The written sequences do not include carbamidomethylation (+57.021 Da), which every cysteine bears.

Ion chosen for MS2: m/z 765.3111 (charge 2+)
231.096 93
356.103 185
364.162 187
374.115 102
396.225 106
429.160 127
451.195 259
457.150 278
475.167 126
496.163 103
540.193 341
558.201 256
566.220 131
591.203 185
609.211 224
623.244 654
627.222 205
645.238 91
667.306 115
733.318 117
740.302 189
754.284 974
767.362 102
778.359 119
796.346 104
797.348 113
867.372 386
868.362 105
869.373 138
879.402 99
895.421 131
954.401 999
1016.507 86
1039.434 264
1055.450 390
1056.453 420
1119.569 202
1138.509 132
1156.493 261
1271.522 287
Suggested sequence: EEDTTSLMGDSGCK
Chance of being right: 99%
Modifications: only the fixed ones
Monoisotopic mass: 1528.6021 Da
Precursor error: +3.6 ppm
Share of listed intensity explained: 65%
Backbone bonds with an ion: 10 of 13
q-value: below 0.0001
Source protein: Bone marrow proteoglycan (Prg2, Q61878)
Taxon: Mus musculus
Observed mass: 1528.608 Da
Fragment annotation:
m/z 364.162: y3+
m/z 451.195: y4+
m/z 566.220: y5+
m/z 623.244: y6+
m/z 754.284: y7+
m/z 867.372: y8+
m/z 954.401: y9+
m/z 1055.450: y10+
m/z 1156.493: y11+
m/z 1271.522: y12+
m/z 374.115: b3+
m/z 475.167: b4+
m/z 356.103: b3-H2O+
m/z 457.150: b4-H2O+
m/z 558.201: b5-H2O+
m/z 645.238: b6-H2O+
m/z 231.096: a2+
m/z 1056.453: y10+ isotope

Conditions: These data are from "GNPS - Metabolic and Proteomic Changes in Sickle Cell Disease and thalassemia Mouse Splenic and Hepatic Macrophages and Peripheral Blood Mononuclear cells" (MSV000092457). Source organism: Mus musculus. The sample: material: spleen macrophages; health: beta-thalassemia; genotype: Hbbth3/+ (heterozygous beta1/beta2 globin deletion). The sample was digested using trypsin. Tandem mass spectra were obtained on timsTOF Pro 2.